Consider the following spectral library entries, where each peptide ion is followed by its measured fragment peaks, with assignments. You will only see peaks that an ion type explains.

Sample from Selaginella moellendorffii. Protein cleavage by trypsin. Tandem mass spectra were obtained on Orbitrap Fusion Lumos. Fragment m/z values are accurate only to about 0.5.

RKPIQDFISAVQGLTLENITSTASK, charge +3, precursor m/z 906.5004
579.21: 1448 [b10++]
594.52: 1981 [y6]
628.66: 1383 [b11++]
692.71: 4100 [b12++]
720.98: 2001 [b13++]
777.80: 9100 [b14++]
821.68: 2670 [y8]
822.80: 1362 [y8 M+1]
828.06: 3161 [b15++]
884.92: 8645 [b16++]
949.48: 4577 [b17++]
950.53: 9999 [y9]
951.65: 3106 [y9 M+1]
1006.13: 1118 [b18++]
1063.08: 4539 [b19++]
1063.82: 6581 [y10]
1064.80: 2654 [y10 M+1]
1113.22: 2795 [b20++]
1147.92: 991 [b21-H2O++ or y11-NH3]
1157.12: 2011 [b21++]
1164.85: 4639 [y11]
1165.87: 2898 [y11 M+1]
1207.61: 2182 [b22++]
1242.83: 2383 [b23++]
1255.99: 1402 [b11]
1257.01: 1167 [b11 M+1]
1286.67: 1690 [b24++]
1334.94: 2435 [y13]
1463.13: 1158 [y14]
Estimated confidence: confident

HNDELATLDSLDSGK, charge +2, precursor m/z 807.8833
291.36: 1305 [y3]
592.36: 1269 [b5-NH3]
606.45: 4210 [y6]
609.34: 1708 [b5]
663.53: 1242 [b6-NH3]
680.42: 3306 [b6]
721.55: 4627 [y7]
739.59: 2186 [y14++]
763.43: 2752 [b7-H2O]
781.71: 2329 [b7]
799.25: 9999 [precursor-H2O++]
834.66: 2156 [y8]
876.76: 1211 [b8-H2O]
894.60: 2077 [b8]
935.66: 5913 [y9]
988.77: 2496 [y10-H2O]
1006.80: 7623 [y10]
1007.76: 1877 [y10 M+1]
1009.69: 4977 [b9]
1010.73: 1662 [b9 M+1]
1096.76: 1304 [b10]
1119.81: 3939 [y11]
1191.67: 1657 [b11-H2O]
1209.69: 1235 [b11]
1248.98: 3007 [y12]
1324.94: 3265 [b12]
1325.87: 1891 [b12 M+1]
1363.96: 6552 [y13]
1364.91: 2475 [y13 M+1]
1477.98: 3772 [y14]
1479.02: 1271 [y14 M+1]
Estimated confidence: confident

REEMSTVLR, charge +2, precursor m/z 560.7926
546.33: 4472 [b4]
734.60: 2354 [b6]
833.57: 4917 [b7]
834.62: 2061 [b7 M+1]
835.64: 4602 [y7]
836.66: 1934 [y7 M+1]
946.77: 9999 [b8]
964.74: 3783 [y8]
965.75: 2385 [y8 M+1]
Estimated confidence: confident